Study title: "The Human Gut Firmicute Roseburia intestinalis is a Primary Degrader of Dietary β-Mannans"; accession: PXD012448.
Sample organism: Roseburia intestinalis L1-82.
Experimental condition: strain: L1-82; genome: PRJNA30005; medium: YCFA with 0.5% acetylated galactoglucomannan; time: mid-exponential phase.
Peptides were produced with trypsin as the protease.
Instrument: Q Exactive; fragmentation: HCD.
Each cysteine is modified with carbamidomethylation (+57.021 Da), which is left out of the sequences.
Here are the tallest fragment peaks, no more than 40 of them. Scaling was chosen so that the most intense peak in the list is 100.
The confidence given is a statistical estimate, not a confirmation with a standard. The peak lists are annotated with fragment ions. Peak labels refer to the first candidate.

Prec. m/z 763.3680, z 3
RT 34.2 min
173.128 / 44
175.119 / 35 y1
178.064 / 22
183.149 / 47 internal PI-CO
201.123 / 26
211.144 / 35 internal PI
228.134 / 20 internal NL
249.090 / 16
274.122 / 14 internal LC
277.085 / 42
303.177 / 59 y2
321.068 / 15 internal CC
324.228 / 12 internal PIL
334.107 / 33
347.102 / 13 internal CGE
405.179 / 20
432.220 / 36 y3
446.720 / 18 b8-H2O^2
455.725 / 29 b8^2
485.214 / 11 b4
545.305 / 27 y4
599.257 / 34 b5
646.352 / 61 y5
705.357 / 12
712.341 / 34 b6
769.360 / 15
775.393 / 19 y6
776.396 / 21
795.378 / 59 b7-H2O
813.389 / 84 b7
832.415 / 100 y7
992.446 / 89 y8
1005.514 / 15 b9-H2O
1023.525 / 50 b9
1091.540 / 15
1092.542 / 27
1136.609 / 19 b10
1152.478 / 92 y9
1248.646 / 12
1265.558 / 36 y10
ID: AFEHNLTPILCCGETLEQR
Conf.: 99%
Modifications: only the fixed ones | Theoretical neutral mass: 2287.0725 Da | Precursor neutral mass: 2287.082 Da
Probably co-isolated: M[+15.9949]EGVSDIAGIDAAMK [z=2] - 277.09 b2 | 334.11 b3 | 705.36 y7 | 776.40 y8 | 1091.54 y11